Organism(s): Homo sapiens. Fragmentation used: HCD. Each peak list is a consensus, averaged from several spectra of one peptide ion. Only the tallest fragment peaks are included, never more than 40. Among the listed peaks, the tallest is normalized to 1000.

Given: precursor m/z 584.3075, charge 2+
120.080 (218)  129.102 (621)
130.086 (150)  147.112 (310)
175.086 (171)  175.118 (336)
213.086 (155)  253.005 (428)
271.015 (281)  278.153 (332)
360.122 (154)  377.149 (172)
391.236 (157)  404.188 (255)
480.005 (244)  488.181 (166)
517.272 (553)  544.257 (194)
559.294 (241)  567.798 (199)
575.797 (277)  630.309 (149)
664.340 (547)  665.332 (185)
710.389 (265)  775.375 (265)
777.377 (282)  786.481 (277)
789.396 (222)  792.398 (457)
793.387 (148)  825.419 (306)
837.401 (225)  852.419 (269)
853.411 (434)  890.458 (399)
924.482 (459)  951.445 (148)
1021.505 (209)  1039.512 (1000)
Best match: KDVDTAFLMK (confidence 0.99)
Mods: none | Formula: C52H86N12O16S | Calculated mass: 1166.6005 Da | Explained intensity: 43% | Stretches of unproven order: T5-A6
Assignments:
ion	m/z
imm F	120.080
y1-18	129.102
y1-17	130.086
y1	147.112
y2	278.153
y3	391.236
precursor-17^2+	575.797
b6	630.309
y6	710.389
b7	777.377
y7	825.419
b8	890.458
y8	924.482
b9	1021.505
y9	1039.512